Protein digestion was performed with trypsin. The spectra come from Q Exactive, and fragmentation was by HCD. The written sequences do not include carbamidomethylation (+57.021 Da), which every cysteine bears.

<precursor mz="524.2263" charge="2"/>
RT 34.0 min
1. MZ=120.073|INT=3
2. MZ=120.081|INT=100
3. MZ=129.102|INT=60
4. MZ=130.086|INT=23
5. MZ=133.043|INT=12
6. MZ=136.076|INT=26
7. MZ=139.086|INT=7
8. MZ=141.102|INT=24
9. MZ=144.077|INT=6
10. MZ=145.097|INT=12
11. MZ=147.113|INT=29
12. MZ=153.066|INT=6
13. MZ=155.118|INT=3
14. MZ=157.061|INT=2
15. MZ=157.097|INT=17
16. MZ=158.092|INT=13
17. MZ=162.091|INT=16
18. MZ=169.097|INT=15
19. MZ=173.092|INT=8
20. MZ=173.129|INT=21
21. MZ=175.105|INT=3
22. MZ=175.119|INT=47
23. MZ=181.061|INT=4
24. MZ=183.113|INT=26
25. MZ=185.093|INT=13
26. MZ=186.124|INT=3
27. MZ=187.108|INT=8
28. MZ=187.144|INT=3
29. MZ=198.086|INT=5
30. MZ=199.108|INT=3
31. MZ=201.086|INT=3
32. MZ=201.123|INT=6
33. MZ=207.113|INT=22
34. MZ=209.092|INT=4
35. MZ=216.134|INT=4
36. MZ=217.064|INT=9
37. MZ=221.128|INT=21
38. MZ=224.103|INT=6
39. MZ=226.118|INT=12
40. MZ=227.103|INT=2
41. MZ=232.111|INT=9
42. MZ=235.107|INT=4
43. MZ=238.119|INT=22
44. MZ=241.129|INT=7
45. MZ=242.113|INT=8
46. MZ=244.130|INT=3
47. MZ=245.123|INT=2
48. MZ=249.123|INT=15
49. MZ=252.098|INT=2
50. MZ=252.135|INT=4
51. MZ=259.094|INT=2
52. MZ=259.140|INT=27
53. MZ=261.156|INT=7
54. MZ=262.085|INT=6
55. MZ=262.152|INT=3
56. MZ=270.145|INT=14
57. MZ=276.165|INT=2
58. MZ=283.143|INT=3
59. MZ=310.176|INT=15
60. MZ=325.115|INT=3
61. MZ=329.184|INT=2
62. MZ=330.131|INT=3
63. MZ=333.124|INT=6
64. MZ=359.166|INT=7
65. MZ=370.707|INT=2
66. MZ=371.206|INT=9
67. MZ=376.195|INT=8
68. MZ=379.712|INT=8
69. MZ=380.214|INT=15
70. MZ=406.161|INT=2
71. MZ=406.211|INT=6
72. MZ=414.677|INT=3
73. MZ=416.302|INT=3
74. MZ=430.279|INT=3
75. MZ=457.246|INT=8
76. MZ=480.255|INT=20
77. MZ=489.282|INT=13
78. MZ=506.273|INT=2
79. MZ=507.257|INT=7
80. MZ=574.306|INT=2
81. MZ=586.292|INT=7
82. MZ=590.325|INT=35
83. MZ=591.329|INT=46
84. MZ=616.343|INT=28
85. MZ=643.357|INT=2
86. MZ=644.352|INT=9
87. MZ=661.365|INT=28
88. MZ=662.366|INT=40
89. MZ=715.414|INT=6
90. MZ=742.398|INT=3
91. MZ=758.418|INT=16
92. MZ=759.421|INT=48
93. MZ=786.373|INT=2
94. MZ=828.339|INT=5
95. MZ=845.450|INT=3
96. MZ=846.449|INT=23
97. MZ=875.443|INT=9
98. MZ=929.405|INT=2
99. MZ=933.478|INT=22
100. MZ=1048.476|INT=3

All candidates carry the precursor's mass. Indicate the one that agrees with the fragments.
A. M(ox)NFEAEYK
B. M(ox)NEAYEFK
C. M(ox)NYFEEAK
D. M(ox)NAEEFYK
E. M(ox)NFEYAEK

Selected: D, M(ox)NAEEFYK.

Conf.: very high, 99%
Ion assignments:
imm(F) 120.081
y1-H2O+ 129.102
y1-NH3+ 130.086
imm(Y) 136.076
y1+ 147.113
b2-CH4SO+ 198.086
b2+ 262.085
y2+ 310.176
b3+ 333.124
y3+ 457.246
y4+ 586.292
y6+ 786.373
Likely also present: LSSPATLNSR, charge 2, m/z 523.29; its peaks: y1+ 175.119, b2+ 201.123, y2+ 262.152, y3+ 376.195, y4+ 489.282, y5+ 590.325, y6+ 661.365, y7+ 758.418, y8+ 845.450